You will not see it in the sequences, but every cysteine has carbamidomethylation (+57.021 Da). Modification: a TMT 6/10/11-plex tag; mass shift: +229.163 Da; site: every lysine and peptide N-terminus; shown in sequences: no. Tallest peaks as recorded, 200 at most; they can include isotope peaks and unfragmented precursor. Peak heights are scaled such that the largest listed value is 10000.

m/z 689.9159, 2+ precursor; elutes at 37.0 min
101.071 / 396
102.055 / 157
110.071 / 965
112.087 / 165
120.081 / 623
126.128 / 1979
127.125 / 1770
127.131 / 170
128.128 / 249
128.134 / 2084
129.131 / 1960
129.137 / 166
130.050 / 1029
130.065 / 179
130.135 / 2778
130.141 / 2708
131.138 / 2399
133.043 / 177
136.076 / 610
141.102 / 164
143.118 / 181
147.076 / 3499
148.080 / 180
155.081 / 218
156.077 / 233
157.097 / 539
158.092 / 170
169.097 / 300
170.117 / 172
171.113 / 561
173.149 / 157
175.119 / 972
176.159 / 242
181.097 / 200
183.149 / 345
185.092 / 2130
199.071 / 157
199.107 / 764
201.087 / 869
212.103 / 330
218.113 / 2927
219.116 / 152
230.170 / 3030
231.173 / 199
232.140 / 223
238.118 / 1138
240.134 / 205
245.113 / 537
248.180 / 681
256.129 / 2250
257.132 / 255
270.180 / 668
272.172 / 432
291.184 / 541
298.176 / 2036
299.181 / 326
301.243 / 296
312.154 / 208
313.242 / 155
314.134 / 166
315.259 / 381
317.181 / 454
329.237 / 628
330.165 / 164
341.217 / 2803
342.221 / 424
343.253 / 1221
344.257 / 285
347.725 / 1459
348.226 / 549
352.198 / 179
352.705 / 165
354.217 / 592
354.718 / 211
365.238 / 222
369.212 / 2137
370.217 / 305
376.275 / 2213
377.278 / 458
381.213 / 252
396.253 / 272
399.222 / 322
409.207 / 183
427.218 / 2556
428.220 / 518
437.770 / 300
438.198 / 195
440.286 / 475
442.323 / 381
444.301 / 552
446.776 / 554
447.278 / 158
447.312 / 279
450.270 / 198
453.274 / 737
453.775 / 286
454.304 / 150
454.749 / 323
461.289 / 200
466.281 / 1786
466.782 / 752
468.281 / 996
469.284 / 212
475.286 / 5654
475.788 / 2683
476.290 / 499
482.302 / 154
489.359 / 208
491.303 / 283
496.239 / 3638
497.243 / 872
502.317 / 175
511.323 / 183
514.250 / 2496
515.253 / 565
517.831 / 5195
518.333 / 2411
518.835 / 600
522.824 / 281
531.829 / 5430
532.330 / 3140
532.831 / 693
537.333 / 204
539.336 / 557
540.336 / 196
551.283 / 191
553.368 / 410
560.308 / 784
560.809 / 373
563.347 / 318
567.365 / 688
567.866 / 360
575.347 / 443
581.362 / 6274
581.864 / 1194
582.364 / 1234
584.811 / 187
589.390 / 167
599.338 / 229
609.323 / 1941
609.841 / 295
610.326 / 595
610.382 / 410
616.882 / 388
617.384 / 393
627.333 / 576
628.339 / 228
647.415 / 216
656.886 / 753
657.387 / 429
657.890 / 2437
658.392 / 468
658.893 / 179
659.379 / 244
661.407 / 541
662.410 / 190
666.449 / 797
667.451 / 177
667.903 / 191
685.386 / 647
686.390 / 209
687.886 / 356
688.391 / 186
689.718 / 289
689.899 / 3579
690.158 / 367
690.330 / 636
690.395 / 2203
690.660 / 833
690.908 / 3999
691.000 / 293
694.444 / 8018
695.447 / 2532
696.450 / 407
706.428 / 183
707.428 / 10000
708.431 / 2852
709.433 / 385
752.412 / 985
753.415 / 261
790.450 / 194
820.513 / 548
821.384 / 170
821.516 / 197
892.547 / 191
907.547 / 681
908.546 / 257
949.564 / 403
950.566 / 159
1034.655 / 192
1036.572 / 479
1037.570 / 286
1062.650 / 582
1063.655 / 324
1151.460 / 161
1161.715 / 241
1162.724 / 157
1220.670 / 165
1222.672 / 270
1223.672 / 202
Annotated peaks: 101.071 immonium Q; 110.071 immonium H; 126.128 tag reporter; 127.125 tag reporter; 127.131 tag reporter; 128.128 tag reporter; 128.134 tag reporter; 129.131 tag reporter; 129.137 tag reporter; 130.135 tag reporter; 130.141 tag reporter; 131.138 tag reporter; 147.076 y1; 148.080 y1 isotope; 201.087 y2-NH3; 218.113 y2; 219.116 y2 isotope; 230.170 cleaved tag; 231.173 cleaved tag isotope; 238.118 int. PTG-H2O; 256.129 int. PTG; 257.132 int. PTG isotope; 270.180 int. GIV; 315.259 a1; 317.181 y3; 341.217 int. GIVA; 342.221 int. GIVA isotope; 343.253 b1; 344.257 b1 isotope; 352.198 int. THI; 369.212 int. IPTG; 370.217 int. IPTG isotope; 396.253 b5^2+; 437.770 b6-H2O^2+; 444.301 b2; 446.776 b6^2+; 447.278 b6^2+ isotope; 466.281 b7-H2O^2+; 466.782 b7-H2O^2+ isotope; 468.281 int. PTGIV; 469.284 int. PTGIV isotope; 475.286 b7^2+; 475.788 b7^2+ isotope; 476.290 b7^2+ 2nd isotope; 522.824 b8-H2O^2+; 531.829 b8^2+; 532.330 b8^2+ isotope; 532.831 b8^2+ 2nd isotope; 553.368 a3; 563.347 b3-H2O; 581.362 b3; 582.364 b3 isotope; 616.882 b10^2+; 617.384 b10^2+ isotope; 666.449 a4; 667.451 a4 isotope; 685.386 y7; 686.390 y7 isotope; 694.444 b4; 695.447 b4 isotope; 696.450 b4 2nd isotope; 892.547 b6; 949.564 b7; 950.566 b7 isotope; 1034.655 a8; 1036.572 y10; 1037.570 y10 isotope; 1062.650 b8; 1063.655 b8 isotope; 1161.715 b9; 1162.724 b9 isotope
Candidates, best first:
1. ITHIPTGIVAQ | confident
Molecular formula: C60[13C]4H108N15[15N]O17
Bonds covered: 10 of 10
Protein match: Peptide chain release factor 2 (prfB, A0A6P1ZCF1)
Protein's organism: Oceanidesulfovibrio marinus
Specificity: one end was not made by the enzyme

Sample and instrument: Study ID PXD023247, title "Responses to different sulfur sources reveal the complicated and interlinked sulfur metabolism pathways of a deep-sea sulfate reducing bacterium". This one is from Oceanidesulfovibrio marinus. Recorded for this sample: run type: fraction series; strain: CS1; material: cells. Proteins were digested with trypsin. Instrument: Q Exactive Plus, HCD.